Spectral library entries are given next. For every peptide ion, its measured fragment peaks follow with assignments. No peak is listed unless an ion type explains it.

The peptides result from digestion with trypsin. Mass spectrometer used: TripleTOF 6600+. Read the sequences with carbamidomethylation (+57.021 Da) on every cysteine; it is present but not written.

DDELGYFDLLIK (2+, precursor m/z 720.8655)
(203.0647;47) a2
(231.0614;187) b2
(260.1955;47) y2
(332.1042;47) a3
(358.1624;47) internal DEL
(360.1017;474) b3
(373.2872;47) y3
(376.1857;47) internal FDL
(455.1776;94) b4-H2O
(473.1911;70) b4
(512.2040;23) b5-H2O
(530.2094;70) b5
(601.3994;47) y5
(748.4598;170) y6
(911.5275;258) y7
(968.5461;999) y8
(1081.6243;258) y9
(1210.6733;70) y10
Probability: 0.99

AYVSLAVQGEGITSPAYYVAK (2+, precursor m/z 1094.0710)
(136.0783;69) imm Y
(147.1105;69) y1
(187.1061;69) internal VS
(207.1154;69) a2
(235.1032;165) b2
(480.2874;208) y4
(534.2919;330) b5
(605.3331;660) b6
(704.3932;330) b7
(811.4330;412) y7
(880.4515;165) y8-H2O
(898.4667;747) y8
(999.5006;413) y9
(1000.5276;165) b10-H2O
(1112.5865;165) y10
(1169.6267;742) y11
(1298.6859;82) y12
(1355.6840;747) y13
(1466.7252;412) y14-NH3
(1483.7689;999) y14
Probability: 0.99